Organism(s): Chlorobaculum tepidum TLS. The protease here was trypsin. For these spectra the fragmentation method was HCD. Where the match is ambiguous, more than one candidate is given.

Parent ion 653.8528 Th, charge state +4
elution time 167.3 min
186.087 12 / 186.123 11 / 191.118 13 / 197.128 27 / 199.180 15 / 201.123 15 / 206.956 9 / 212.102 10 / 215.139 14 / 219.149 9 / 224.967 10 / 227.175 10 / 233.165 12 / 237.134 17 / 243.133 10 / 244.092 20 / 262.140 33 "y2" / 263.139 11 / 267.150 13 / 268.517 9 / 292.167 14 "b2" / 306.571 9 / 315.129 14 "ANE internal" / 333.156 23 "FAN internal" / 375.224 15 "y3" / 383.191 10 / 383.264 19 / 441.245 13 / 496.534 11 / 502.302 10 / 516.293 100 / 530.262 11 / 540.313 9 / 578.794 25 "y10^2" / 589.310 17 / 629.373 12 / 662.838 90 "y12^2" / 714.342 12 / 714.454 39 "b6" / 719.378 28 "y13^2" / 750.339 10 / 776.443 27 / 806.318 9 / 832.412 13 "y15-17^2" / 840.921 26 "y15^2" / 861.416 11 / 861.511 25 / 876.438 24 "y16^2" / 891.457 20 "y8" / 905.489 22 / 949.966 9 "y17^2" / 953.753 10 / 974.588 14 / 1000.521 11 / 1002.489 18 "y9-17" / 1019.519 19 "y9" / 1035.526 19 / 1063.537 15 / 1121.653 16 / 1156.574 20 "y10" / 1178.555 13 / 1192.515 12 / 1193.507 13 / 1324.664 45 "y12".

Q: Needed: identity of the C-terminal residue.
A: Lysine, K.

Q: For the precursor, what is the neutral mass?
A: The expression (m/z − 1.00728) × 4 evaluates to 2611.382 Da.

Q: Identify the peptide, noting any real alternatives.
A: YKLLPVFANELPAHQGMQSLIDK
Match confidence: confident, 99%